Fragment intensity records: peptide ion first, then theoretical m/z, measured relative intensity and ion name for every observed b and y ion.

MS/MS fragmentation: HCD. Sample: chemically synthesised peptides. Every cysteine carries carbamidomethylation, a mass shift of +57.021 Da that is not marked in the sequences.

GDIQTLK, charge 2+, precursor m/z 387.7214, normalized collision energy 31
m/z: 147.113; Int: 100 y(1)
m/z: 173.056; Int: 27 b(2)
m/z: 260.197; Int: 41 y(2)
m/z: 286.140; Int: 5 b(3)
m/z: 301.697; Int: 5 y(5)(2+)
m/z: 361.245; Int: 55 y(3)
m/z: 489.303; Int: 59 y(4)
m/z: 602.387; Int: 27 y(5)

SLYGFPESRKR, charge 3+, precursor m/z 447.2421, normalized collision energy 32
m/z: 175.119; Int: 9 y(1)
m/z: 201.123; Int: 8 b(2)
m/z: 273.677; Int: 4 y(4)(2+)
m/z: 303.214; Int: 1 y(2)
m/z: 364.187; Int: 1 b(3)
m/z: 386.725; Int: 18 y(6)(2+)
m/z: 459.315; Int: 1 y(3)
m/z: 460.259; Int: 7 y(7)(2+)
m/z: 488.770; Int: 42 y(8)(2+)
m/z: 546.347; Int: 2 y(4)
m/z: 570.301; Int: 100 y(9)(2+)
m/z: 626.844; Int: 2 y(10)(2+)
m/z: 675.390; Int: 1 y(5)
m/z: 772.442; Int: 5 y(6)

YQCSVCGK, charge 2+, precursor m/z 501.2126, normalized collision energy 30
m/z: 147.113; Int: 2 y(1)
m/z: 204.134; Int: 8 y(2)
m/z: 275.636; Int: 1 y(5)(2+)
m/z: 292.129; Int: 31 b(2)
m/z: 355.652; Int: 2 y(6)(2+)
m/z: 364.165; Int: 27 y(3)
m/z: 419.681; Int: 6 y(7)(2+)
m/z: 452.160; Int: 4 b(3)
m/z: 463.233; Int: 8 y(4)
m/z: 550.265; Int: 23 y(5)
m/z: 710.296; Int: 100 y(6)
m/z: 838.355; Int: 8 y(7)

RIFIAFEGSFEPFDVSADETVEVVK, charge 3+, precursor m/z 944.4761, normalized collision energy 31
m/z: 147.113; Int: 26 y(1)
m/z: 173.128; Int: 7 y(3)(2+)
m/z: 246.181; Int: 16 y(2)
m/z: 345.250; Int: 13 y(3)
m/z: 417.261; Int: 6 b(3)
m/z: 439.250; Int: 13 b(7)(2+)
m/z: 474.292; Int: 26 y(4)
m/z: 530.345; Int: 18 b(4)
m/z: 601.382; Int: 30 b(5)
m/z: 674.408; Int: 16 y(6)
m/z: 748.450; Int: 28 b(6)
m/z: 767.885; Int: 13 y(14)(2+)
m/z: 803.451; Int: 17 y(7)
m/z: 877.493; Int: 33 b(7)
m/z: 918.478; Int: 40 y(8)
m/z: 934.515; Int: 24 b(8)
m/z: 989.515; Int: 39 y(9)
m/z: 1021.547; Int: 38 b(9)
m/z: 1076.547; Int: 76 y(10)
m/z: 1168.615; Int: 28 b(10)
m/z: 1175.615; Int: 19 y(11)
m/z: 1179.568; Int: 7 b(21)(2+)
m/z: 1290.642; Int: 20 y(12)
m/z: 1297.658; Int: 100 b(11)
m/z: 1437.711; Int: 7 y(13)
m/z: 1534.764; Int: 26 y(14)
m/z: 1541.779; Int: 8 b(13)

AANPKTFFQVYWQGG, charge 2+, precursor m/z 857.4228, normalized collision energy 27
m/z: 133.061; Int: 3 y(2)
m/z: 143.081; Int: 5 b(2)
m/z: 257.124; Int: 15 b(3)
m/z: 261.119; Int: 62 y(3)
m/z: 447.199; Int: 44 y(4)
m/z: 482.272; Int: 3 b(5)
m/z: 503.261; Int: 51 b(9)(2+)
m/z: 552.795; Int: 59 b(10)(2+)
m/z: 583.320; Int: 8 b(6)
m/z: 610.262; Int: 18 y(5)
m/z: 634.327; Int: 18 b(11)(2+)
m/z: 709.330; Int: 4 y(6)
m/z: 727.367; Int: 37 b(12)(2+)
m/z: 729.364; Int: 8 y(12)(2+)
m/z: 730.388; Int: 14 b(7)
m/z: 786.386; Int: 2 y(13)(2+)
m/z: 791.396; Int: 12 b(13)(2+)
m/z: 819.907; Int: 21 b(14)(2+)
m/z: 877.457; Int: 17 b(8)
m/z: 1005.515; Int: 40 b(9)
m/z: 1104.584; Int: 93 b(10)
m/z: 1267.647; Int: 100 b(11)
m/z: 1453.726; Int: 21 b(12)
m/z: 1457.721; Int: 6 y(12)